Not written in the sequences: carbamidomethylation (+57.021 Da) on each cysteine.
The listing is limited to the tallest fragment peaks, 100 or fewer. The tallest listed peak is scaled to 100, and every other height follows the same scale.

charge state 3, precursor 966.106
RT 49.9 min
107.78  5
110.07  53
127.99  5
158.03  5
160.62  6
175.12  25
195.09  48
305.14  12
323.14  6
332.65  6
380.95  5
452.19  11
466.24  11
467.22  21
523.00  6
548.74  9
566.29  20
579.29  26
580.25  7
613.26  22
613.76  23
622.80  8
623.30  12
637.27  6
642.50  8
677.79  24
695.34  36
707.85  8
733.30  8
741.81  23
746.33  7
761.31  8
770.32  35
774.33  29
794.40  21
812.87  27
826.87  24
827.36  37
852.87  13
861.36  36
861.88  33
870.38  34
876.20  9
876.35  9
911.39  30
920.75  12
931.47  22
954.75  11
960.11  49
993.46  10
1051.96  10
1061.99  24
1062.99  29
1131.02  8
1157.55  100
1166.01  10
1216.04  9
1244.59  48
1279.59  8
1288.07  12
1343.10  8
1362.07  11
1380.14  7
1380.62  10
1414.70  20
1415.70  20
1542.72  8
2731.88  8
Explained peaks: {"110.07": "imm. H", "175.12": "y1", "195.09": "b2", "305.14": "b3-H2O", "323.14": "b3", "452.19": "b4", "466.24": "y7++", "467.22": "y3", "548.74": "b10++", "566.29": "y4", "579.29": "y9++", "580.25": "b5", "613.26": "b11++", "613.76": "b11++ iso1", "622.80": "y10++", "623.30": "y10++ iso1", "637.27": "b6", "677.79": "b12++", "695.34": "y5", "707.85": "y12++", "733.30": "b13-NH3++", "741.81": "b13++", "746.33": "a7", "761.31": "b14-H2O++", "770.32": "b14++", "774.33": "b7", "794.40": "y6", "826.87": "b15++", "827.36": "b15++ iso1", "861.36": "b16-H2O++", "861.88": "b16-NH3++", "870.38": "b16++", "911.39": "b8", "931.47": "y7", "960.11": "parent-H2O+++", "993.46": "y17++", "1051.96": "b19++", "1061.99": "y18++", "1157.55": "y9", "1166.01": "b21++", "1244.59": "y10", "1288.07": "b23-H2O++", "1343.10": "y23-NH3++", "1380.14": "y24++", "1414.70": "y12", "1415.70": "y12 iso1"}
Match: HGQEQGHHGQEEQGLSPEHVEVYER
Conf.: 0.99
Modified residues: none
Molecular formula: C121H178N40O44
Monoisotopic mass: 2895.2921 Da
Share of listed intensity explained: 83%
From protein: Protamine-2 (PRM2, P04554)
Position in protein: 22-46
Precursor neutral mass: 2895.296 Da
Order not shown by the fragments: G9-Q10, P17-E18, Y23-E24

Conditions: Sample source (organism): Homo sapiens. Frag. method: HCD.